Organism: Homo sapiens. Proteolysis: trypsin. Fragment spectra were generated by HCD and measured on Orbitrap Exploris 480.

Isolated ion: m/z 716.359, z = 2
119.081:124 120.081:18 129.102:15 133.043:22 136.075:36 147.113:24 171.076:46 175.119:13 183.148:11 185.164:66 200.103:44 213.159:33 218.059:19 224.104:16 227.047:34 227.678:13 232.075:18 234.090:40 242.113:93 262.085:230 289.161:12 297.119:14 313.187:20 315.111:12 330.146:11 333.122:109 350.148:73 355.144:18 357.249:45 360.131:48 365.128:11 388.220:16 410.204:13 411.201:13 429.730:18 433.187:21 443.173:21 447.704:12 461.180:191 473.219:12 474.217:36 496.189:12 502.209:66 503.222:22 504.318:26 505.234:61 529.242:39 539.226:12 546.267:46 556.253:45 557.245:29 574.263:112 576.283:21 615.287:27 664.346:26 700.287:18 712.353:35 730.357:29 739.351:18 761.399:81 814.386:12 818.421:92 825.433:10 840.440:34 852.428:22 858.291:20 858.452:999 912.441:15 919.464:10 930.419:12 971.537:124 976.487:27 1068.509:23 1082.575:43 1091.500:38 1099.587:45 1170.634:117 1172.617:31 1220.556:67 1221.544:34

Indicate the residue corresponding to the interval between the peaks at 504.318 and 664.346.
Difference 160.028, in line with cysteine (C) with carbamidomethylation (residue mass 160.031).

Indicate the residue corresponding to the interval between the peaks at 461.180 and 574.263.
The residue matching the gap of 113.083 is leucine or isoleucine (L/I), residue mass 113.084.

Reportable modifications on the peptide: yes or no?
Yes (carbamidomethylation on C2 and carbamidomethylation on C8).

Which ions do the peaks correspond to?
y1 (147.113); y3 (357.249); y4 (504.318); y5 (664.346); y6 (761.399); y7 (858.452); y7++ (429.730); y8 (971.537); y9 (1099.587); y10 (1170.634); b2 (262.085); b3 (333.122); b4 (461.180); b5 (574.263); y1-H2O (129.102); y9-NH3 (1082.575); b3-H2O (315.111); b4-H2O (443.173); b5-H2O (556.253); a2 (234.090); a4 (433.187); a5 (546.267); int. AQ (200.103); int. C(cam)A (232.075); int. AQL (313.187); int. PPC(cam) (355.144); int. C(cam)AQ (360.131); int. C(cam)AQL (473.219); int. PPC(cam)F (502.209); immonium F (120.081); immonium C(cam) (133.043)

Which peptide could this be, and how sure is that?
TC(cam)AQLPPC(cam)FPIK (0.99)